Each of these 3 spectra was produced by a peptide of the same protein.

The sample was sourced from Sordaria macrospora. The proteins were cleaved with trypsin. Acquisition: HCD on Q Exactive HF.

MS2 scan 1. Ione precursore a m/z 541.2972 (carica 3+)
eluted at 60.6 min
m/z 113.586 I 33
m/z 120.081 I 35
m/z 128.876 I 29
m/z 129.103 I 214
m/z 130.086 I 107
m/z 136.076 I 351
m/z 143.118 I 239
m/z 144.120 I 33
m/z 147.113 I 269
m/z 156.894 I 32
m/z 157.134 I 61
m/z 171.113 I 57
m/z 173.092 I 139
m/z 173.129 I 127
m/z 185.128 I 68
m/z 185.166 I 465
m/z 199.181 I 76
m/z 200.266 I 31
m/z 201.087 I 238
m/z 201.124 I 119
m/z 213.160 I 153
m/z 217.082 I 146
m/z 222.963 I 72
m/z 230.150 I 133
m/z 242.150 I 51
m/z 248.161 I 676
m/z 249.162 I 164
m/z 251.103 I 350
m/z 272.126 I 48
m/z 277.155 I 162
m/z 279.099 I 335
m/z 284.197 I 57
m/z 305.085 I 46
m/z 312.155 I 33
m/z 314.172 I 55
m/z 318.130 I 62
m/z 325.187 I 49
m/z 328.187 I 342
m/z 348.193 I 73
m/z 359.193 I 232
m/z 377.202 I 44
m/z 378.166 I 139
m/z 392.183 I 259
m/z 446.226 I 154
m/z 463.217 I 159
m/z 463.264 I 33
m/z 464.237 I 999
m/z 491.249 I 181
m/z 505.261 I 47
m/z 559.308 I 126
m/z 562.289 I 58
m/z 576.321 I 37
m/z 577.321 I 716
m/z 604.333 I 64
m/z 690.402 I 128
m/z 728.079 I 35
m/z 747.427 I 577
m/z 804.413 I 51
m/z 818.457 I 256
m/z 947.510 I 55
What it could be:
* IVDYLAEAGLISETK, probability 0.99
Fragment matches: 129.103 = y1-H2O, 130.086 = y1-NH3, 136.076 = immonium Y, 143.118 = int(GL-CO), 144.120 = int(GL-CO) M+1, 147.113 = y1, 157.134 = int(LA-CO), 171.113 = int(GL), 173.092 = int(AE-CO), 173.129 = int(IS-CO), 185.128 = int(LA), 185.166 = a2, 201.087 = int(AE), 201.124 = int(IS), 213.160 = b2, 217.082 = int(SE), 230.150 = y2-H2O, 242.150 = int(AGL), 248.161 = y2, 249.162 = int(YL-CO), 251.103 = int(DY-CO), 272.126 = int(AEA), 277.155 = int(YL), 279.099 = int(DY), 284.197 = int(GLI), 314.172 = int(LAE), 318.130 = int(SET), 328.187 = b3, 348.193 = int(YLA), 359.193 = y3-H2O, 377.202 = y3, 378.166 = int(VDY), 392.183 = int(DYL), 446.226 = y4-H2O, 463.217 = int(DYLA), 464.237 = y4, 491.249 = b4, 559.308 = y5-H2O, 577.321 = y5, 604.333 = b5, 690.402 = y6, 747.427 = y7, 804.413 = b7, 818.457 = y8, 947.510 = y9

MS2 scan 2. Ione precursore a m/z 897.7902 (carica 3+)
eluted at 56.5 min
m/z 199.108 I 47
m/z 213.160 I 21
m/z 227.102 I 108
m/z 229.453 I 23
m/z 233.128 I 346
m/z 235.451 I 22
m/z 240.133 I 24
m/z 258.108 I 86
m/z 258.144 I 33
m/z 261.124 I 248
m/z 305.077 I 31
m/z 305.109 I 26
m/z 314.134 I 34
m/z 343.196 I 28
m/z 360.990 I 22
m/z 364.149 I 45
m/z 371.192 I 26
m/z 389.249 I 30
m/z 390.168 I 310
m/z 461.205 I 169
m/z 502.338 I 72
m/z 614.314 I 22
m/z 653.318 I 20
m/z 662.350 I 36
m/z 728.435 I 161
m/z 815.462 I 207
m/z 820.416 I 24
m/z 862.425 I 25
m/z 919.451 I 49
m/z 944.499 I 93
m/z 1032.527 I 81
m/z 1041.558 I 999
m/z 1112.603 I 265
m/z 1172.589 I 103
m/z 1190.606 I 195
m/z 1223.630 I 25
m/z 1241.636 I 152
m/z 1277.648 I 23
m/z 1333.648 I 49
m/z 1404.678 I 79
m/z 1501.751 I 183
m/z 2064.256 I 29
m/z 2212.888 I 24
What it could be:
* AGEIKDFTGISAPYEAPESPEITIR, probability 0.99
Fragment matches: 199.108 = int(PE-CO), 227.102 = int(PE), 233.128 = int(PY-CO), 240.133 = int(GIS-H2O), 258.108 = b3, 258.144 = int(GIS), 261.124 = int(PY), 314.134 = int(PES), 343.196 = a4, 364.149 = int(DFT), 371.192 = b4, 389.249 = y3, 390.168 = int(PYE), 461.205 = int(APYE), 502.338 = y4, 614.314 = b6, 653.318 = int(PESPEI), 728.435 = y6, 815.462 = y7, 862.425 = b8, 919.451 = b9, 944.499 = y8, 1032.527 = b10, 1041.558 = y9, 1112.603 = y10, 1172.589 = b12-H2O, 1190.606 = b12, 1223.630 = y11-H2O, 1241.636 = y11, 1501.751 = y13

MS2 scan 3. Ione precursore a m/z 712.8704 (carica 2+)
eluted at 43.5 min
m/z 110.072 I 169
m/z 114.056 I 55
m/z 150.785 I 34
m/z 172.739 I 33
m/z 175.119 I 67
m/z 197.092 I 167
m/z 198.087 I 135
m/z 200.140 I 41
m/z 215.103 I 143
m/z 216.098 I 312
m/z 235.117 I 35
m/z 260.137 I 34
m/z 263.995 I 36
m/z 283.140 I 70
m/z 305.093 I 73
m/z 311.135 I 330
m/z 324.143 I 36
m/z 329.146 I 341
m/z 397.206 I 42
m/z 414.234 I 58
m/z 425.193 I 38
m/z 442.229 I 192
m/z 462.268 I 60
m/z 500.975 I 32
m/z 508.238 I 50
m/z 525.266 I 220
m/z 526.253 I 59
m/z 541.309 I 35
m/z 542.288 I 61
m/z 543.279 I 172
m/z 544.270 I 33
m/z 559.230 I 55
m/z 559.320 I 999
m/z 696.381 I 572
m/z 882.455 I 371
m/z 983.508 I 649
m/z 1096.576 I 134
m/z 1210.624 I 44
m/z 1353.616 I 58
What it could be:
* (ac)-ATNITWHPSLSR, probability 0.99
Fragment matches: 110.072 = immonium H, 114.056 = b1, 175.119 = y1, 197.092 = b2-H2O, 198.087 = int(TN-H2O), 215.103 = b2, 216.098 = int(TN), 235.117 = int(HP), 311.135 = b3-H2O, 324.143 = int(WH), 329.146 = b3, 414.234 = a4, 425.193 = int(TWH), 442.229 = b4, 462.268 = y4, 525.266 = b5-H2O, 526.253 = b5-NH3, 541.309 = y5-H2O, 542.288 = y5-NH3, 543.279 = b5, 559.320 = y5, 696.381 = y6, 882.455 = y7, 983.508 = y8, 1210.624 = y10

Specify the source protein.
Adenylyl-sulfate kinase (SMACR_08456, A0A8S8ZC33).

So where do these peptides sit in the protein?
ATNITWHPSLSR (2-13), AGEIKDFTGISAPYEAPESPEITIR (157-181), IVDYLAEAGLISETK (194-208).

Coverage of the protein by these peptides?
Coverage = 52/211 residues = 25%.